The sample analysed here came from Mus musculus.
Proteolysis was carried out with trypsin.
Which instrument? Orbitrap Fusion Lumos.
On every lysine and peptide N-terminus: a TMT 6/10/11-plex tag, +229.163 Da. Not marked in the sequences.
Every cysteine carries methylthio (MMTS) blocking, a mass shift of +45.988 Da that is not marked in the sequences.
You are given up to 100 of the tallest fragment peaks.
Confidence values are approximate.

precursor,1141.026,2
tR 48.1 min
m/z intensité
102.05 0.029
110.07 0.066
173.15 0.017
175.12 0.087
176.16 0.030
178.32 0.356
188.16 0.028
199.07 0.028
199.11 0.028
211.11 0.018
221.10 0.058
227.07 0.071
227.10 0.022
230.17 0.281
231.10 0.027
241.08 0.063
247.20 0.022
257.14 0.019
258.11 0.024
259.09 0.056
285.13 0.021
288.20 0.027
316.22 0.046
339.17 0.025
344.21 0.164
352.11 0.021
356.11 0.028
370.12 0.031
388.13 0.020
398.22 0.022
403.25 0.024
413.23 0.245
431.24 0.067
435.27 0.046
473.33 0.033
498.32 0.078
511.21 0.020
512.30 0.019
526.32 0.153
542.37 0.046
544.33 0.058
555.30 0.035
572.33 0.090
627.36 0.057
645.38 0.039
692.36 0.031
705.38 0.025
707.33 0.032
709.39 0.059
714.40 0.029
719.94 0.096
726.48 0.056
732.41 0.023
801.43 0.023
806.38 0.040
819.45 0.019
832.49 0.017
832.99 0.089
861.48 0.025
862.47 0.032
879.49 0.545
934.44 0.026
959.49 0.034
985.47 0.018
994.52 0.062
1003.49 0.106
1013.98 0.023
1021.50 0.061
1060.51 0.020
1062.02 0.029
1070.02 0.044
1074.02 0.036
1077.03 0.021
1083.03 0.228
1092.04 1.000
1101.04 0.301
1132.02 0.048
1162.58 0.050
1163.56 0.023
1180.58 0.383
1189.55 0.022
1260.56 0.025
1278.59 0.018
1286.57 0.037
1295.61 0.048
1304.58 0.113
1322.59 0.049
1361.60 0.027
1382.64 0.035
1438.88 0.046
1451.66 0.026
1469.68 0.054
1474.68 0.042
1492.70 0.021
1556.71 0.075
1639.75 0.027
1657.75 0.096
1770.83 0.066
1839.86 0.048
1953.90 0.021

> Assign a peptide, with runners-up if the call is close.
{"NS(ph)ITSSSDGEDGLHHFLR": "95%"}

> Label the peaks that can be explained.
175.12 [y1], 288.20 [y2], 435.27 [y3], 572.33 [y4], 709.39 [y5], 879.49 [y7], 994.52 [y8], 1180.58 [y10], 1295.61 [y11], 1382.64 [y12], 1469.68 [y13], 1556.71 [y14], 1657.75 [y15], 1770.83 [y16], 344.21 [b1], 511.21 [b2], 555.30 [y4-NH3], 692.36 [y5-NH3], 862.47 [y7-NH3], 1162.58 [y10-H2O], 1163.56 [y10-NH3], 1278.59 [y11-NH3], 1451.66 [y13-H2O], 1639.75 [y15-H2O], 1839.86 [y17-H3PO4], 413.23 [b2-H3PO4], 526.32 [b3-H3PO4], 627.36 [b4-H3PO4], 707.33 [b4-H2O], 714.40 [b5-H3PO4], 801.43 [b6-H3PO4], 1003.49 [b8-H3PO4], 1060.51 [b9-H3PO4], 1189.55 [b10-H3PO4], 1304.58 [b11-H3PO4], 1361.60 [b12-H3PO4], 1474.68 [b13-H3PO4], 806.38 [b14-H3PO4++], 316.22 [a1], 1092.04 [precursor-H3PO4++], 1132.02 [precursor-H2O++], 257.14 [internal HF-CO], 285.13 [internal HF], 398.22 [internal HFL], 102.05 [E immonium], 110.07 [H immonium], 230.17 [intact tag]

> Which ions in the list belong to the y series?
y1, y2, y3, y4, y5, y7, y8, y10, y11, y12, y13, y14, y15 and y16.

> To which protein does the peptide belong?
Popeye domain-containing protein 1 (Popdc1, Q9ES83), residues 294 to 311.

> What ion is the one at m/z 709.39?
Ion y5 is the peak at m/z 709.39: the last 5 residues (HHFLR), charge 1+.